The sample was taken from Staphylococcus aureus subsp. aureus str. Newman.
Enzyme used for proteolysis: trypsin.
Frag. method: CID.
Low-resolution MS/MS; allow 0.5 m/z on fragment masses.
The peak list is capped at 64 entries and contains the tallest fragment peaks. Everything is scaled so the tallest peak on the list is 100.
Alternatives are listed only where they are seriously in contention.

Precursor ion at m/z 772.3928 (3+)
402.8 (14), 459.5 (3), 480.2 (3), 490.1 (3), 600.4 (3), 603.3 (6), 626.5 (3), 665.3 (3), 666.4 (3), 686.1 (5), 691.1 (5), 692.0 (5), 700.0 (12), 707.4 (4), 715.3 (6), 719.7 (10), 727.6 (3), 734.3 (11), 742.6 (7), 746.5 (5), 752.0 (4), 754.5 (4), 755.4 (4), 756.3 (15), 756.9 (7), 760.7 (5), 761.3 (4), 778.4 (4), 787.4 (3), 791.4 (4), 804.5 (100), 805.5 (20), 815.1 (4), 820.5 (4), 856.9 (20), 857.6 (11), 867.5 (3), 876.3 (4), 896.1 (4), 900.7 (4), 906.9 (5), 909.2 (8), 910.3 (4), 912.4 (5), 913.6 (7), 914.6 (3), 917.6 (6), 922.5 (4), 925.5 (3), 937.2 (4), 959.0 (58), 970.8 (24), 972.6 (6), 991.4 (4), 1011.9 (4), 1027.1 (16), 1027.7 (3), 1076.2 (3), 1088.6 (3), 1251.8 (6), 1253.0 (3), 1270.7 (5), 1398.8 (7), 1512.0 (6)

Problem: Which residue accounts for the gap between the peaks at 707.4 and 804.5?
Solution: Gap of 97.1 observed, consistent with residue mass 97.1 for proline (P).

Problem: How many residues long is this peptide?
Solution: Peptide length = 19 residues.

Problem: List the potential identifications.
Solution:
1) MMINIMKPEYFIPVQGEFK (0.99)

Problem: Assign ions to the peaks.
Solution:
- 707.4: y6
- 804.5: y7
- 402.8: y7²⁺
- 917.6: y8
- 727.6: y12²⁺
- 791.4: y13²⁺
- 856.9: y14²⁺
- 913.6: y15²⁺
- 970.8: y16²⁺
- 1027.1: y17²⁺
- 603.3: b5
- 734.3: b6
- 1088.6: b9
- 1251.8: b10
- 626.5: b10²⁺
- 1398.8: b11
- 700.0: b11²⁺
- 1512.0: b12
- 756.3: b12²⁺
- 787.4: y7-NH3
- 805.5: y7+i
- 1253.0: b10+i

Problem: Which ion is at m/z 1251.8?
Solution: Assignment for m/z 1251.8: b10, i.e. the first 10 residues (MMINIMKPEY), charge 1+.